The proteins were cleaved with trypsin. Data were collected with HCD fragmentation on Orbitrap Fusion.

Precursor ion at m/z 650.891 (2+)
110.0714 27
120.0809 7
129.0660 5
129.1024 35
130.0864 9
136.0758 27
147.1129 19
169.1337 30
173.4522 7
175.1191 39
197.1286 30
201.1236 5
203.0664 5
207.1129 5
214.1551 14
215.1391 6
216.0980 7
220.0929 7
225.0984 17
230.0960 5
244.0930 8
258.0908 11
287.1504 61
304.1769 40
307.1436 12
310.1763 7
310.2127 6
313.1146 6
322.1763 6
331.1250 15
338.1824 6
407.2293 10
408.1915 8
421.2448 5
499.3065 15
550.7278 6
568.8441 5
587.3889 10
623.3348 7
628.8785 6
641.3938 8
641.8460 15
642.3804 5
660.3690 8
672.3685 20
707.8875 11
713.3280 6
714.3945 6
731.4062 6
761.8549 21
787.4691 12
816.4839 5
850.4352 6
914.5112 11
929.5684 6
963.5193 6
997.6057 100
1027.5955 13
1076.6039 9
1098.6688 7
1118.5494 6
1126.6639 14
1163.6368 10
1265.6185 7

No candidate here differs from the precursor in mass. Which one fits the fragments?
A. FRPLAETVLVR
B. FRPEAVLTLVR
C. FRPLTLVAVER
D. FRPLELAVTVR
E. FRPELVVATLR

A: FRPLAETVLVR.

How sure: 99%
Ion assignments: immonium F at 120.0809 | y1 at 175.1191 | b2-NH3 at 287.1504 | b2 at 304.1769 | y9 2+ at 499.3065 | y10-NH3 2+ at 568.8441 | y5 at 587.3889 | precursor-NH3 2+ at 642.3804 | b6 at 714.3945 | y7 at 787.4691 | b8 at 914.5112 | y9 at 997.6057 | b9 at 1027.5955 | a10 at 1098.6688 | b10 at 1126.6639